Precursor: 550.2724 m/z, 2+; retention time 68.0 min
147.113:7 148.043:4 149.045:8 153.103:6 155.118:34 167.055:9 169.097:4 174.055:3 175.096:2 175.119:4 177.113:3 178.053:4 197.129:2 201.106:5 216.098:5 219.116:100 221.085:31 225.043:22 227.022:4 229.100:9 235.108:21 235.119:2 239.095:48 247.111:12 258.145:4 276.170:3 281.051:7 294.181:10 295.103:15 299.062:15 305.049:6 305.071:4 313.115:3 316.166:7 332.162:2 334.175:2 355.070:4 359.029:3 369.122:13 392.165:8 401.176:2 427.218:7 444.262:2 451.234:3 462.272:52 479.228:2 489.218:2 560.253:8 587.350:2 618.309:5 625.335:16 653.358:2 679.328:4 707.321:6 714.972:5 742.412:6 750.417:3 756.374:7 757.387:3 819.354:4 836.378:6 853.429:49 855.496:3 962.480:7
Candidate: M(ox)VPMYPAFK
Reliability: high, 99%
Mods: oxidation on M1
Chemical formula: C52H78N10O12S2
Precursor mass error: +5.5 ppm
Bond coverage: 6 of 8
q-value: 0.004
Source protein: Autotaxin (Enpp2, Q9R1E6)
Protein positions: 701-709
Observed mass: 1098.530 Da
Termini: one end was not made by the enzyme
Stretches of unproven order: M1-V2, P6-A7
Assigned peaks: 219.116 [a2+] | 462.272 [y4+] | 853.429 [y7+] | 625.335 [y5+] | 247.111 [b2+] | 294.181 [y2+] | 229.100 [b2-H2O+] | 392.165 [int(PMY)] | 560.253 [int(PMYPA)] | 756.374 [y6+] | 427.218 [y7++] | 147.113 [y1+] | 316.166 [a3+] | 707.321 [int(PMYPAF)] | 169.097 [int(PA)] | 276.170 [y2-H2O+] | 444.262 [y4-H2O+] | 489.218 [int(PMYP)] | 479.228 [int(YPAF)] | 332.162 [int(YPA)] | 197.129 [int(VP)]

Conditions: Species of origin: Mus musculus. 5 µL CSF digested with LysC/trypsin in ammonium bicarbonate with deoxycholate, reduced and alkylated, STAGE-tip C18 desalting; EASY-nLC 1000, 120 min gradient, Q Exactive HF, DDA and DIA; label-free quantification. For digestion, trypsin was used. Recorded with HCD fragmentation (instrument: Q Exactive HF).